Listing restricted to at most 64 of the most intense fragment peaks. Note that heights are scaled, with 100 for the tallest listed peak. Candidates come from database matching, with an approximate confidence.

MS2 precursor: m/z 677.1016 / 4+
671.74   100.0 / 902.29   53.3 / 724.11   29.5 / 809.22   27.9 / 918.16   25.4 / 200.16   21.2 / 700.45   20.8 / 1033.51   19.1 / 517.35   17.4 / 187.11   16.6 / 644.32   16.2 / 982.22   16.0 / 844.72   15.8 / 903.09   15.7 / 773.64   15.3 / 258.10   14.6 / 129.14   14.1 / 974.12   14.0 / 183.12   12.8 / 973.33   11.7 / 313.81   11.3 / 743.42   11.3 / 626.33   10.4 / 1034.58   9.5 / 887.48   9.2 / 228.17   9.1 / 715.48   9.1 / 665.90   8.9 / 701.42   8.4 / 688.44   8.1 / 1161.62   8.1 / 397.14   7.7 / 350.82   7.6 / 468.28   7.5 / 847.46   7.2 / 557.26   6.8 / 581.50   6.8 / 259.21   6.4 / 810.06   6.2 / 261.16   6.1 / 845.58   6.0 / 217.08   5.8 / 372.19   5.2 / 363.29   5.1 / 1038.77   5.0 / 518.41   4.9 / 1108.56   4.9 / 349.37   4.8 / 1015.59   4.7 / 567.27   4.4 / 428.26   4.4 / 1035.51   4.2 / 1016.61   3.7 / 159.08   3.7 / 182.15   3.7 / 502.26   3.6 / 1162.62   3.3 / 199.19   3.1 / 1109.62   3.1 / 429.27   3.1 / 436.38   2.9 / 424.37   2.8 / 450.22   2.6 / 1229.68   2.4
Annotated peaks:
y5	517.35
y8 +QEL	887.48
y9 +K	1015.59
y11 +TL	1229.68
y16++	918.16
y17++ +Q	982.22
y18+++ +V	688.44
b2 +TR	258.10
b4 +GG	372.19
b5 +G	429.27
b6 +Q	557.26
b7 +S	644.32
b8 +V	743.42
b9++ +Q	436.38
b18++	974.12
b19++ +E	1038.77
b7-H2O	626.33
y15++ or b24+++	844.72
y5 13C	518.41
y9 13C	1016.61
Matches: {"TRGGGQSVQFTDIETLKQELPTGSR": "99%"}
Modifications: none | Monoisotopic mass: 2704.3780 Da | Backbone bonds with an ion: 13 of 24 | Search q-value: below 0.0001 | Source protein: Kinesin-like protein KIF23 (Kif23, E9Q5G3) | Protein positions: 876-900 | Residues whose order the peaks leave open: T1-R2, F10-E14, T15-L16, P21-R25

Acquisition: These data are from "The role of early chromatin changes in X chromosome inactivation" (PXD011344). The sample was taken from Mus musculus. Conditions of this sample: strain: TX1072 female embryonic stem cell line or derived clone; material: embryonic stem cell nuclear extract; extract: anti-FLAG immunoprecipitation, on-bead digest. Proteins were digested with trypsin. Fragmentation by HCD; spectra measured on Orbitrap Fusion. Fragments were measured at unit resolution, so match them within 0.5 m/z.